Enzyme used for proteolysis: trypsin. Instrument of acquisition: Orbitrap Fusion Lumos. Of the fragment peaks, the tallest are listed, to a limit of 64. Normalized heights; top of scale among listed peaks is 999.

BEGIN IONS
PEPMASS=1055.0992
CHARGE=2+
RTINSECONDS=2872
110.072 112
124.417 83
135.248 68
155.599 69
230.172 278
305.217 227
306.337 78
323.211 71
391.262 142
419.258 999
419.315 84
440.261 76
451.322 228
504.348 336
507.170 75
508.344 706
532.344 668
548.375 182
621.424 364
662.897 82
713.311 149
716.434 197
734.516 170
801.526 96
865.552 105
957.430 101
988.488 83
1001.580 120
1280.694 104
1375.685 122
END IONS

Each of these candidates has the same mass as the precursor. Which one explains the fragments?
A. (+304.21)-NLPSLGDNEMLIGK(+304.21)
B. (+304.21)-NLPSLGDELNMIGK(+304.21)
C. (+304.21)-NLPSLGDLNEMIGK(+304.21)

Option: A; peptide: (+304.21)-NLPSLGDNEMLIGK(+304.21). Series b and y, matched ions: 10 for A, 7 for B and 7 for C.

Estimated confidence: high
Peak annotations: {"whole tag": 305.217, "a1": 391.262, "b1": 419.258, "y1": 451.322, "a2": 504.348, "y2": 508.344, "b2": 532.344, "y3": 621.424, "b4": 716.434, "y4": 734.516, "y5": 865.552, "b7": 1001.580, "y9": 1280.694, "b10": 1375.685}